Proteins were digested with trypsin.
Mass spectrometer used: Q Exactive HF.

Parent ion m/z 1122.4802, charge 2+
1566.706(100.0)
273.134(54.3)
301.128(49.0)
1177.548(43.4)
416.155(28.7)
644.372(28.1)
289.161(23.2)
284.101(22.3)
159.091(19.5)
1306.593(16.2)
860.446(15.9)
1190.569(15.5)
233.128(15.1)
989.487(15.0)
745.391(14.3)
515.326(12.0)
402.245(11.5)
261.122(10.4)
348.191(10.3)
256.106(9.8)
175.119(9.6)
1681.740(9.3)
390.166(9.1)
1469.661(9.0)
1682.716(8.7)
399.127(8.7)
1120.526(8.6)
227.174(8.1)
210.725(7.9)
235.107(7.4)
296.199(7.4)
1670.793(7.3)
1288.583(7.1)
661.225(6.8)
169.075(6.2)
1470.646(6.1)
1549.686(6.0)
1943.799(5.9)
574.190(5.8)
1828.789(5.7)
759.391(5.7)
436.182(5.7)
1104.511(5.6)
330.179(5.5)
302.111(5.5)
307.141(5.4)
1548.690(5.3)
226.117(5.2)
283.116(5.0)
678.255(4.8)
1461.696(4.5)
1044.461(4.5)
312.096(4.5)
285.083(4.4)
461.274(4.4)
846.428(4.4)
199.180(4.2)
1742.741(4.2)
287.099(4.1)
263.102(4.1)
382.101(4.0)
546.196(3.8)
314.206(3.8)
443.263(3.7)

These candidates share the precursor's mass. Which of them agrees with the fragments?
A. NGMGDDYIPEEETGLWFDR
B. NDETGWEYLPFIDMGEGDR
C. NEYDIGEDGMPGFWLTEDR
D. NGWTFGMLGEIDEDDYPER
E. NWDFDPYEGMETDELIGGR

E

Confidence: 0.99
Marked peaks: immonium W = 159.091, y1 = 175.119, internal LI-CO = 199.180, internal LI = 227.174, internal PY-CO = 233.128, internal DF-CO = 235.107, internal PY = 261.122, internal DF = 263.102, a2 = 273.134, b2-H2O = 283.116, b2-NH3 = 284.101, y3 = 289.161, b2 = 301.128, internal WD = 302.111, internal PYE = 390.166, b3-NH3 = 399.127, y4 = 402.245, b3 = 416.155, y5 = 515.326, b4-NH3 = 546.196, y6 = 644.372, b5-NH3 = 661.225, b5 = 678.255, y7 = 759.391, y8 = 860.446, y9 = 989.487, y10 = 1120.526, y11 = 1177.548, y12-H2O = 1288.583, y12 = 1306.593, y13 = 1469.661, y14-H2O = 1548.690, y14-NH3 = 1549.686, y14 = 1566.706, y15 = 1681.740, y16 = 1828.789